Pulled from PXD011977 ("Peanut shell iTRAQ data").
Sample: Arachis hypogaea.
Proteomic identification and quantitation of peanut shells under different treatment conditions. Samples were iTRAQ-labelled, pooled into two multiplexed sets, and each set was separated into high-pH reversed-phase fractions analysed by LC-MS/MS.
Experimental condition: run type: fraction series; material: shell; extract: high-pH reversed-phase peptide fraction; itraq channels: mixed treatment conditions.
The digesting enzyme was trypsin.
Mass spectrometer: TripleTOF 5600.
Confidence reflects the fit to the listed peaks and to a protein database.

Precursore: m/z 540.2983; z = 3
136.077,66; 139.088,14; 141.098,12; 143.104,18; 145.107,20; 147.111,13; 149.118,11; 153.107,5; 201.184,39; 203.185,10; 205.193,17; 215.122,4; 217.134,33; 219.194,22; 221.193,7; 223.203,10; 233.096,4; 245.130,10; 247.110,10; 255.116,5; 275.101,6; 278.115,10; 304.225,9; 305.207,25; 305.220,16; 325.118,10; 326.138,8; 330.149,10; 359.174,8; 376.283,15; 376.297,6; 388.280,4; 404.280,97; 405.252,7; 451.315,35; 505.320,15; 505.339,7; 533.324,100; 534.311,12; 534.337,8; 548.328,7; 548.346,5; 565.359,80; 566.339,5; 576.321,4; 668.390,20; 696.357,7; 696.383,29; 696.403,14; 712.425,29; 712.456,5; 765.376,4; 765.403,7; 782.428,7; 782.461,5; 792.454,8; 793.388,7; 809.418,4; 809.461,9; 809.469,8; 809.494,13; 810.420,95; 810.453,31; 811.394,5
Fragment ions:
  451.315 y1 +K(+304.21)
  565.359 y2 +N
  712.425 y3 +F
  809.494 y4 +P
  405.252 y4^2+
  404.280 b1 +(+304.21)-V
  533.324 b2 +E
  696.383 b3 +Y
  810.420 b4 +N
  548.328 y2-17
  792.454 y4-17
  793.388 b4-17
  376.283 a1
  505.320 a2
  668.390 a3
  782.428 a4
  534.311 precursor-18^3+
  217.134 internal-PF-28
  245.130 internal-PF
  278.115 internal-YN
  136.077 Imm-Y
Proposed peptide: (+304.21)-VEYNPFNK(+304.21) - 99%
PTMs: an iTRAQ 8-plex tag on the N-terminus and an iTRAQ 8-plex tag on K8 | Monoisotopic mass: 1617.8976 Da | Intensity explained: 61% | Backbone bonds with an ion: 7 of 7 | Order taken from the database: none